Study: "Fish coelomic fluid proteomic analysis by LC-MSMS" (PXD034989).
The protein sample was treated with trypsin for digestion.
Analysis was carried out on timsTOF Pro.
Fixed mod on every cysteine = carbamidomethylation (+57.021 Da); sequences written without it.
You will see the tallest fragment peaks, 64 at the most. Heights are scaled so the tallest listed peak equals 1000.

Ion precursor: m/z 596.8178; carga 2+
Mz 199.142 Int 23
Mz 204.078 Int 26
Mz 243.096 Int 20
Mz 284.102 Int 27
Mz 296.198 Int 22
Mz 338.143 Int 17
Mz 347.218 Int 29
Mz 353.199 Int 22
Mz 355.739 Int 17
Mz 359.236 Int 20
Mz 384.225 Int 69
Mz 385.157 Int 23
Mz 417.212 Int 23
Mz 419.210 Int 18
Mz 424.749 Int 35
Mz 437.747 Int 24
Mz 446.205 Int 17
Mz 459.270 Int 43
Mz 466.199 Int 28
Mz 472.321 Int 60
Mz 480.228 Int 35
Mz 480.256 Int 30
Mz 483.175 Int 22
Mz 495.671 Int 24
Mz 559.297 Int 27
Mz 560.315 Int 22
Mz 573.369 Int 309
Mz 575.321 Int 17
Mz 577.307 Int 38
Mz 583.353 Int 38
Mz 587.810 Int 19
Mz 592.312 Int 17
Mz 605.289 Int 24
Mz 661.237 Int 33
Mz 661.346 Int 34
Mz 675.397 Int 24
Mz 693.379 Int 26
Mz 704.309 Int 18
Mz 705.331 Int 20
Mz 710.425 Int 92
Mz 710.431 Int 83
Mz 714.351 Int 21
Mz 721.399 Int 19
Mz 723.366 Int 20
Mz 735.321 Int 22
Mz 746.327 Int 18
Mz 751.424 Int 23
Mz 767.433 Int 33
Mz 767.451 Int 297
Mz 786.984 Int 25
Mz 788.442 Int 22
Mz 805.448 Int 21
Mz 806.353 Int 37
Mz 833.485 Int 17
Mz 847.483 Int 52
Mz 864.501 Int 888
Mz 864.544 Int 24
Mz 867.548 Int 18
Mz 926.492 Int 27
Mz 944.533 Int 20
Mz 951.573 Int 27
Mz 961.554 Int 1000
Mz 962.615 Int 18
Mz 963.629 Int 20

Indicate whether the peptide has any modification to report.
None.

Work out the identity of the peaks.
mz,ion
204.078,a2
359.236,y3
384.225,y7++
472.321,y4
573.369,y5
577.307,internal PGHTLA
587.810,parent-H2O++
710.431,y6
767.451,y7
847.483,y8-NH3
864.501,y8
944.533,y9-NH3
961.554,y9

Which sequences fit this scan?
CAPPGHTLALR
Est. probability: 0.99
Could also be: none in contention

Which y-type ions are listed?
y3, y4, y5, y6, y7, y8 and y9.

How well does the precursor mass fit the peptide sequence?
Calculation gives m/z 596.8164, hence an error of +2.3 ppm.